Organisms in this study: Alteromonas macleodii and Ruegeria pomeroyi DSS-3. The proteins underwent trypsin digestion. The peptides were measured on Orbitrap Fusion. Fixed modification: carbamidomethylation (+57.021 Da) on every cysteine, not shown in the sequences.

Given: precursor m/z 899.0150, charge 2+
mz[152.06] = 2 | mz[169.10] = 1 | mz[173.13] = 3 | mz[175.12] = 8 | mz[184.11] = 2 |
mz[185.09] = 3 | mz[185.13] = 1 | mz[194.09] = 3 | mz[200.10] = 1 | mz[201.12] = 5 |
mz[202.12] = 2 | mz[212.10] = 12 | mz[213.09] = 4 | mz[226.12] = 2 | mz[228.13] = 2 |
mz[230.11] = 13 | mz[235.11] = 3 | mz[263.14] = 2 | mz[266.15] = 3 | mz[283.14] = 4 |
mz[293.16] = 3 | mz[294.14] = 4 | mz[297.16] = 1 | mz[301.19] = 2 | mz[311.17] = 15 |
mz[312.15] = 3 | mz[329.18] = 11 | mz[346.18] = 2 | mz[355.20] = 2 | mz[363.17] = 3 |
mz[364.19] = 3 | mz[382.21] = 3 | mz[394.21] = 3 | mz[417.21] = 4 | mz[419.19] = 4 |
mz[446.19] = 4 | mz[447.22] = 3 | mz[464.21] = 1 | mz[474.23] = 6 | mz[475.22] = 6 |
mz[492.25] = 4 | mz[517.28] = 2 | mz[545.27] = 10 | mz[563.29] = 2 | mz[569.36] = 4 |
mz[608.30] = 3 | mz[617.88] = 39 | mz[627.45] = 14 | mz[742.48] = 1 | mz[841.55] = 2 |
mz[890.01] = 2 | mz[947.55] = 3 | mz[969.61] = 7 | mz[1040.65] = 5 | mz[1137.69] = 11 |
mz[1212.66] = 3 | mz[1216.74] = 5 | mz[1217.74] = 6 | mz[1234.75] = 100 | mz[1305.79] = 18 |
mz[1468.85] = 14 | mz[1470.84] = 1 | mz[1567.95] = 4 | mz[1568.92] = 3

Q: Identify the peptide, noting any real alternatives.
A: QTVYAPPAGAVDLLLIR
Confidence: 99%

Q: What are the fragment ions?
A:
- 169.10: internal AP
- 173.13: internal TV-CO
- 175.12: y1
- 200.10: internal AGA
- 201.12: internal TV
- 202.12: a2
- 212.10: b2-H2O
- 213.09: b2-NH3
- 226.12: internal PAG
- 228.13: internal GAV
- 230.11: b2
- 235.11: internal YA
- 263.14: internal VY
- 266.15: internal APP
- 297.16: internal PAGA
- 301.19: a3
- 311.17: b3-H2O
- 312.15: b3-NH3
- 329.18: b3
- 346.18: internal TVY-H2O
- 364.19: internal TVY
- 394.21: internal PPAGA
- 474.23: b4-H2O
- 475.22: b4-NH3
- 492.25: b4
- 545.27: b5-H2O
- 563.29: b5
- 569.36: y11(2+)
- 617.88: y12(2+)
- 627.45: y5
- 742.48: y6
- 841.55: y7
- 890.01: precursor-H2O(2+)
- 969.61: y9
- 1040.65: y10
- 1137.69: y11
- 1216.74: y12-H2O
- 1217.74: y12-H2O+i
- 1234.75: y12
- 1305.79: y13
- 1468.85: y14

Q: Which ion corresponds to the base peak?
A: Peak at m/z 1234.75, assigned y12: the last 12 residues (PPAGAVDLLLIR), charge 1+.

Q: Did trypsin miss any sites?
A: None.

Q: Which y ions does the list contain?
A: y1, y5, y6, y7, y9, y10, y11, y12, y13 and y14.

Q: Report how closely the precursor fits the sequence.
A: The error is -2.3 ppm, given a calculated m/z of 899.0171.